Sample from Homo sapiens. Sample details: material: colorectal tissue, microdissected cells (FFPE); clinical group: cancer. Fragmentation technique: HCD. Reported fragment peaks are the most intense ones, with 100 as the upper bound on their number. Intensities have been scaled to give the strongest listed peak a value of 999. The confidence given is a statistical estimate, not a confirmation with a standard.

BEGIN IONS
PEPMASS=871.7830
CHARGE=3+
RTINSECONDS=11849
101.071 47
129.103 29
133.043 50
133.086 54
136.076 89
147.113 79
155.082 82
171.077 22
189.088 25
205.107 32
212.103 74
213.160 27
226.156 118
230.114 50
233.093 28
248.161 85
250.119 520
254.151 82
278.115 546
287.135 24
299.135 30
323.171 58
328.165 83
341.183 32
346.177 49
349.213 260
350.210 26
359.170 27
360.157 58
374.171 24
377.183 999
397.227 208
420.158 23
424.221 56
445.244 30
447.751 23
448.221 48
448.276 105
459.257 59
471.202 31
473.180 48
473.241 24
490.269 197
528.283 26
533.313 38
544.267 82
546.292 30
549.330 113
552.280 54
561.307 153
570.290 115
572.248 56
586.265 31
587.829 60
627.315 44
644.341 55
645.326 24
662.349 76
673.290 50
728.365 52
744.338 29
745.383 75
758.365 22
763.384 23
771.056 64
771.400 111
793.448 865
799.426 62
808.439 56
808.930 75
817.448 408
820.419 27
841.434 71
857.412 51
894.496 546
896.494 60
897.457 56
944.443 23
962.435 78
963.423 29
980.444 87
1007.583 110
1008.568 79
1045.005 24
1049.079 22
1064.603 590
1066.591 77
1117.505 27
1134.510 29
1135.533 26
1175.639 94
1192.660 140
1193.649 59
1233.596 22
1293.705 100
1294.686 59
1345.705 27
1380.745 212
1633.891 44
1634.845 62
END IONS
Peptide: NYVLATTGC(cam)PGVSTQGLTPFTVTTK (secure, 99%)
Modified residues: carbamidomethylation on C9
Molecular formula: C115H185N29O38S
Bonds covered: 20 of 24
Neutral mass: 2612.327 Da
Ions assigned: {"b3": 377.183, "y7": 793.448, "y10": 1064.603, "b2": 278.115, "y8": 894.496, "a2": 250.119, "y16(2+)": 817.448, "y3": 349.213, "y13": 1380.745, "y7(2+)": 397.227, "b4": 490.269, "b5": 561.307, "y11": 1192.660, "int(PGVSTQ)": 570.290, "y5": 549.330, "y9": 1007.583, "y4": 448.276, "y12": 1293.705, "y11-NH3": 1175.639, "immonium Y": 136.076, "b9": 980.444, "y2": 248.161, "int(TPF-H2O)": 328.165, "int(PGV)": 254.151, "int(PG)": 155.082, "y1": 147.113, "b9-H2O": 962.435, "b6": 662.349, "b7-H2O": 745.383, "y16-NH3(2+)": 808.930, "int(TQ-H2O)": 212.103, "y11-H2O(2+)": 587.829, "b3-NH3": 360.157, "y16-H2O(2+)": 808.439, "y17(2+)": 897.457, "b6-H2O": 644.341, "int(TQ)": 230.114, "immonium C(cam)": 133.043, "int(TPF)": 346.177, "immonium Q": 101.071, "y16": 1633.891, "a5": 533.313, "int(PGVS)": 341.183, "int(PFTV)": 445.244, "int(PFTVT)": 546.292, "b11": 1134.510, "b9-NH3": 963.423, "y1-H2O": 129.103, "b8": 820.419, "int(VL)": 213.160, "b3-H2O": 359.170, "b11-NH3": 1117.505, "int(ST)": 189.088, "int(STQG)": 374.171, "b4-NH3": 473.241, "b6-NH3": 645.326, "int(TQG)": 287.135, "int(TTGC(cam))": 420.158, "y8(2+)": 447.751, "int(ST-H2O)": 171.077, "b12": 1233.596}